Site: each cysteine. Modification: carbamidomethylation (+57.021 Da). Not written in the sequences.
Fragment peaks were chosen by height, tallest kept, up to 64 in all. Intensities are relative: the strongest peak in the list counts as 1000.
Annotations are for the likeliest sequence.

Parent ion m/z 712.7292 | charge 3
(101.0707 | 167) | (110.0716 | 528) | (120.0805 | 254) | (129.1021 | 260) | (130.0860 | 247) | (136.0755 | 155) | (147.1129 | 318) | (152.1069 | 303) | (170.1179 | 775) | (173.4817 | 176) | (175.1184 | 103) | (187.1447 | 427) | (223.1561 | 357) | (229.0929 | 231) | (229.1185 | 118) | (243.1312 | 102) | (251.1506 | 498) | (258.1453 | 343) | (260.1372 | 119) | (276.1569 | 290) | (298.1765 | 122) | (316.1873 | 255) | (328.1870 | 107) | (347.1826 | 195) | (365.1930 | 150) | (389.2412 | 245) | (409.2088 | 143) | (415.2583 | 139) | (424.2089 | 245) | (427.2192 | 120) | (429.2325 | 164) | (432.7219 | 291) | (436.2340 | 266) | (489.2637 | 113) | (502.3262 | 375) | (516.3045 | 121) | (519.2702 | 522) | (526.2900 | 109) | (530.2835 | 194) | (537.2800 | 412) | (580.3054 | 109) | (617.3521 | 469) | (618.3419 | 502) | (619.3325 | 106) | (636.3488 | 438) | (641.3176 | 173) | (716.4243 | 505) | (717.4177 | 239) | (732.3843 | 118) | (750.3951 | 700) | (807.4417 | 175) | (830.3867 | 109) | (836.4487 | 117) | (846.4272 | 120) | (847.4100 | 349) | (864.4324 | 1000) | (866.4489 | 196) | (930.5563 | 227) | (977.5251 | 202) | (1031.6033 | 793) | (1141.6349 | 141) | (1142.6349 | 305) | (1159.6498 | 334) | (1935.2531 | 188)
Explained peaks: 101.0707 imm(Q), 110.0716 imm(H), 129.1021 y1-H2O, 130.0860 y1-NH3, 147.1129 y1, 223.1561 a2, 229.0929 internal-NN, 229.1185 internal-DL, 251.1506 b2, 258.1453 y2-H2O, 260.1372 b5-H2O²⁺, 276.1569 y2, 298.1765 internal-TK(+86.04)-H2O, 316.1873 internal-TK(+86.04), 328.1870 internal-VDL, 347.1826 b3-H2O, 365.1930 b3, 389.2412 y3, 415.2583 internal-TK(+86.04)V, 424.2089 b8-NH3²⁺, 432.7219 b8²⁺, 436.2340 b4, 489.2637 b9²⁺, 502.3262 y4, 516.3045 y8²⁺, 519.2702 b5-H2O, 530.2835 internal-TK(+86.04)VD, 537.2800 b5, 617.3521 y5, 618.3419 b6-H2O, 636.3488 b6, 716.4243 y6, 732.3843 b7-H2O, 750.3951 b7, 846.4272 b8-H2O, 847.4100 b8-NH3, 864.4324 b8, 930.5563 y7, 977.5251 b9, 1031.6033 y8, 1142.6349 y9-NH3, 1159.6498 y9
Proposed sequence: HLNATVNNLQTK(+86.04)VDLLEK (90%)
Chemical formula: C93H158N26O31 | Backbone bonds with an ion: 16 of 17 | Source protein: Protein RUFY3 (Rufy3, Q9D394) | Location: 273-290 | Observed mass: 2135.166 Da | Order not fixed by the main ion series: H1-L2

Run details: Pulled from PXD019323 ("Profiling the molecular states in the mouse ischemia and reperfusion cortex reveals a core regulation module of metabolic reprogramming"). The sample under study is from Mus musculus. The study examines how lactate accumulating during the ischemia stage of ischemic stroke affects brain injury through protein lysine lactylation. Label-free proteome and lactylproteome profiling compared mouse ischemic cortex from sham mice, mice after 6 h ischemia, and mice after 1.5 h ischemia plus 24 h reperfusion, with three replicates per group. Digest: trypsin. Fragmentation was carried out by HCD, with Q Exactive Plus as the instrument.